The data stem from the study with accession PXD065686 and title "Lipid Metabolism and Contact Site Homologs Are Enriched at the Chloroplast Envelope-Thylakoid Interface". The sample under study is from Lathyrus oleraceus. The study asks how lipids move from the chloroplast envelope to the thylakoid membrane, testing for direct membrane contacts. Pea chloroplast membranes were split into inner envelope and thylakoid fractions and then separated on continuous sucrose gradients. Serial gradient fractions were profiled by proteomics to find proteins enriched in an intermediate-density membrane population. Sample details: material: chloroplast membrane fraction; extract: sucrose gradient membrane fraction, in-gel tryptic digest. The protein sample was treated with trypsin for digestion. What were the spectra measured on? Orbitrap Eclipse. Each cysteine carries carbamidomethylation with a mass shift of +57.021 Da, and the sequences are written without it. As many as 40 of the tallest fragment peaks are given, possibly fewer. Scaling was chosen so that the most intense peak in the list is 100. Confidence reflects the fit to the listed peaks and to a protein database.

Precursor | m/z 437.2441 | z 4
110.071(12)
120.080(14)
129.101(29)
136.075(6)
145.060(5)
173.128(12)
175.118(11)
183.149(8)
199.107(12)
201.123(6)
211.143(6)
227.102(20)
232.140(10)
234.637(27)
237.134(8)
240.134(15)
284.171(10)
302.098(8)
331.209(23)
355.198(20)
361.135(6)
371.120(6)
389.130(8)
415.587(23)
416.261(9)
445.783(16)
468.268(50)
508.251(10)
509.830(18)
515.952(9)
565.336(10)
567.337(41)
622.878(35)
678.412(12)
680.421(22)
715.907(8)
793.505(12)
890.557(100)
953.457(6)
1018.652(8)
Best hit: LSN(deam)GEPEKPLIVHVGR, probability 0.98
Mods: deamidation on N3; Formula: C77H128N22O24; Mass error: +0.1 ppm; Backbone bonds with an ion: 12 of 15; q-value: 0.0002; Observed mass: 1744.947 Da
Fragment assignments: y(1) = 175.118 | y(2) = 232.140 | y(3) = 331.209 | y(4) = 468.268 | y(4)^2 = 234.637 | y(5) = 567.337 | y(5)^2 = 284.171 | y(6) = 680.421 | y(7) = 793.505 | y(8) = 890.557 | y(8)^2 = 445.783 | y(9) = 1018.652 | y(9)^2 = 509.830 | y(11)^2 = 622.878 | y(11)^3 = 415.587 | y(13)^2 = 715.907 | y(14)^3 = 515.952 | b(2) = 201.123 | b(9) = 953.457 | a(2) = 173.128 | internal-PL-CO = 183.149 | internal-EP-CO = 199.107 | internal-PL = 211.143 | internal-EP = 227.102 | internal-VH = 237.134 | internal-N(deam)GE = 302.098 | internal-PEK = 355.198 | internal-SN(deam)GE = 389.130 | internal-PEKPL = 565.336 | imm(H) = 110.071